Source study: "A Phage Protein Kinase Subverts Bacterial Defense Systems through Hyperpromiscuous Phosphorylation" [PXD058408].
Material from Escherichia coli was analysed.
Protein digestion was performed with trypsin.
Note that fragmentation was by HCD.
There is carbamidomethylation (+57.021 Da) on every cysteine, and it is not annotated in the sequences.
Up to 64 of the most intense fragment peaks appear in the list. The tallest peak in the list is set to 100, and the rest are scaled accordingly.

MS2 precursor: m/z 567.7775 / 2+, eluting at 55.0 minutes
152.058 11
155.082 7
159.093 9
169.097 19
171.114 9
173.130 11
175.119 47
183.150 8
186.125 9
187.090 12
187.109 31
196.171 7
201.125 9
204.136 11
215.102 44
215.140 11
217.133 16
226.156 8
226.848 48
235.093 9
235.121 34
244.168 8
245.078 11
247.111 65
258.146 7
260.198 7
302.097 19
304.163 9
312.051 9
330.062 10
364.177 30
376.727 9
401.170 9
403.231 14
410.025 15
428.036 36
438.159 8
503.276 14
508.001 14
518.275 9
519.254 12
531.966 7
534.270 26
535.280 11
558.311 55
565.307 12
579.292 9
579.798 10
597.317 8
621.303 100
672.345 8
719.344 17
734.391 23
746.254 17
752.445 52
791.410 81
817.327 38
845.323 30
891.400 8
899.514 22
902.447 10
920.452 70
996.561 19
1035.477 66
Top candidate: VDEGLSMVER - 99%
Mods: none
Elemental formula: C46H79N13O18S
Monoisotopic mass: 1133.5387 Da
Precursor error: +1.6 ppm
Cleavages seen: 9 of 9
Observed mass: 1133.540 Da
Residues the ladder does not order: none
Assigned peaks:
175.12,y1
187.11,a2
215.10,b2
258.15,int. GLS
302.10,int. DEG
304.16,y2
401.17,b4
403.23,y3
534.27,y4
621.30,y5
734.39,y6
791.41,y7
902.45,y8-H2O
920.45,y8
1035.48,y9